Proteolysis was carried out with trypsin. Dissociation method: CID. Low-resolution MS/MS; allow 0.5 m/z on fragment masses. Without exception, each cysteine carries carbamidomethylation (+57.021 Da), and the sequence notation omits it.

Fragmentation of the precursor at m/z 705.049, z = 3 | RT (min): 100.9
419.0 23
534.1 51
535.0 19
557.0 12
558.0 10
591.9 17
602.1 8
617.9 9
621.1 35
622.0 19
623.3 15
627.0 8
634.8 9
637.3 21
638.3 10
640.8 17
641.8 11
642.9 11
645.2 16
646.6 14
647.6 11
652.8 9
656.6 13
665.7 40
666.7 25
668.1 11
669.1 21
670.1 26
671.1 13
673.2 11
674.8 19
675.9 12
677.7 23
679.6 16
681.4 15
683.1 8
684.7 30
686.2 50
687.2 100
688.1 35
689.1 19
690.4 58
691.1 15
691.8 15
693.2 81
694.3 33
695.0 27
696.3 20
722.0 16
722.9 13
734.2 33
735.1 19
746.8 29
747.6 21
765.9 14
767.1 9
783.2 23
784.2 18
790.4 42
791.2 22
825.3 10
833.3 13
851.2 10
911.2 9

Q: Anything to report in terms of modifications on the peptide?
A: The answer is no.

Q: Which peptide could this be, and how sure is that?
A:
  DVDNLLLGAAQGLVLSDPFR 99%

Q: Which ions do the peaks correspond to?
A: y3 +PFR (419.0) | y4 +D (534.1) | y5 +S (621.1) | y6 +L (734.2) | y7 +V (833.3) | y12++ (637.3) | y13++ +G (665.7) | b6 (670.1) | b7 +L (783.2) | b9 +GA (911.2) | b13++ (640.8) | b14++ +V (690.4) | b15++ +L (746.8) | b16++ +S (790.4) | y4 13C (535.0) | y5 13C (622.0) | b6 13C (671.1) | y6 13C (735.1)

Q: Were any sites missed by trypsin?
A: No missed cleavages.

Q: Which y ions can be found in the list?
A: y3, y4, y5, y6, y7, y12 and y13.